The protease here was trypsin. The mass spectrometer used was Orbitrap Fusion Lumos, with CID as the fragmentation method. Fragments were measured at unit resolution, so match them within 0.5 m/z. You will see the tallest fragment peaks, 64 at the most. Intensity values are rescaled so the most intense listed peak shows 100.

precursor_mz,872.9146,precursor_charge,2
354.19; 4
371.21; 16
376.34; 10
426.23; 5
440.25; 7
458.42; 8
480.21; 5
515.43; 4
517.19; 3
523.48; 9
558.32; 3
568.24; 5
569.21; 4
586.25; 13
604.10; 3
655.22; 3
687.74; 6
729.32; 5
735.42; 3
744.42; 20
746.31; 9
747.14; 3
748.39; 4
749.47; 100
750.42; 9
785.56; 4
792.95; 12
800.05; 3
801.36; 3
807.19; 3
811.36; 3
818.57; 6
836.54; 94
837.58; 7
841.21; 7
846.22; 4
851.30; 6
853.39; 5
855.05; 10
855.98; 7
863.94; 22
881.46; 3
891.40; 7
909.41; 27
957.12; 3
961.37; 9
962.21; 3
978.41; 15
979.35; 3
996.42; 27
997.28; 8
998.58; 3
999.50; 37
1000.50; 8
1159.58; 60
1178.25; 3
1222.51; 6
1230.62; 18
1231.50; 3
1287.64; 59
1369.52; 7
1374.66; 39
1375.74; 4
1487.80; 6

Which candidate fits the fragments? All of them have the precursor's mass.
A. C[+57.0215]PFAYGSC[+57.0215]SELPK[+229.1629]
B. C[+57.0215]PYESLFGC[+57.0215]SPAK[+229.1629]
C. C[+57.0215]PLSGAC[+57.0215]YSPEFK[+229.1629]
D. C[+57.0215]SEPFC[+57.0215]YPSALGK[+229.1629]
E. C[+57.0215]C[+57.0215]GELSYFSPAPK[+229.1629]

(C)
The counts of b and y ions that match are 8 for A, 6 for B, 22 for C, 5 for D and 3 for E.

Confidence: almost certain, 99%
Peak identities: b3-17 354.19 | b3 371.21 | y1 376.34 | b4-18 440.25 | b4 458.42 | y2 523.48 | a6 558.32 | b6-18 568.24 | b6 586.25 | b7-17 729.32 | y11^2 744.42 | b7 746.31 | b7 iso1 747.14 | y4 749.47 | y4 iso1 750.42 | y12^2 792.95 | y5-18 818.57 | y5 836.54 | y5 iso1 837.58 | precursor-18^2 863.94 | a8 881.46 | b8-18 891.40 | b8 909.41 | b9-18 978.41 | b9-18 iso1 979.35 | b9 996.42 | b9 iso1 997.28 | y6 999.50 | y6 iso1 1000.50 | y7 1159.58 | b11 1222.51 | y8 1230.62 | y8 iso1 1231.50 | y9 1287.64 | b12 1369.52 | y10 1374.66 | y10 iso1 1375.74 | y11 1487.80